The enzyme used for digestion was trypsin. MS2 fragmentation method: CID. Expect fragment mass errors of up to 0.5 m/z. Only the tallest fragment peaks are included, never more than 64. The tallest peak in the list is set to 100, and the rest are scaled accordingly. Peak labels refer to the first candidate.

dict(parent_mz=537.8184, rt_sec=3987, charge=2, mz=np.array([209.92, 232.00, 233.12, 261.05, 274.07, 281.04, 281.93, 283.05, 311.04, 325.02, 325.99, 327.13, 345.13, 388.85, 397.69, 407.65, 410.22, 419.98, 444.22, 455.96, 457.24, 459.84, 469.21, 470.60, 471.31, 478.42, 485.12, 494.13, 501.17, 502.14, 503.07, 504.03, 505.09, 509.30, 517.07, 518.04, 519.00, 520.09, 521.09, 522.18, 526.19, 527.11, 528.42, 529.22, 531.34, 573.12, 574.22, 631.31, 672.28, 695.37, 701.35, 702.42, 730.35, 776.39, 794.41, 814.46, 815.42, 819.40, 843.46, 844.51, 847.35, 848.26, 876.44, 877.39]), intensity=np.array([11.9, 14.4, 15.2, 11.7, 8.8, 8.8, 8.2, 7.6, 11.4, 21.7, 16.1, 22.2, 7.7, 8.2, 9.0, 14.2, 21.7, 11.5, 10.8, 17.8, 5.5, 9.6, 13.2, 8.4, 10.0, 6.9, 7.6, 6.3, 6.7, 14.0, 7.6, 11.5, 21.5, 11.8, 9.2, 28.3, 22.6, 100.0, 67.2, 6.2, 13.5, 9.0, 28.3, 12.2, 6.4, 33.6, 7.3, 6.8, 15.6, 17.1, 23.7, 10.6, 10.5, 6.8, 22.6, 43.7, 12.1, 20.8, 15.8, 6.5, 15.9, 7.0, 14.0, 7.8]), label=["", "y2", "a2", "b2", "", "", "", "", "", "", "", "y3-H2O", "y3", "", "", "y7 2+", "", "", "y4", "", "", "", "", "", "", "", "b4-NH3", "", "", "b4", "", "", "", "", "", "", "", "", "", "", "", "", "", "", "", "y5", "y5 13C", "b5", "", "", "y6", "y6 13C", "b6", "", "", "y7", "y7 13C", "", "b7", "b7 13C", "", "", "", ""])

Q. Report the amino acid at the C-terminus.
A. Arginine, symbol R.

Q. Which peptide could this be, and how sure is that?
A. LFLQEVLGR (secure, 99%)

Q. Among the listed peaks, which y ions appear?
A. y2, y3, y4, y5, y6 and y7.

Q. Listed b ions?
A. b2, b4, b5, b6 and b7.

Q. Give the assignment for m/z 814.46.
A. At m/z 814.46 the ion is y7, which denotes the last 7 residues (LQEVLGR), charge 1+.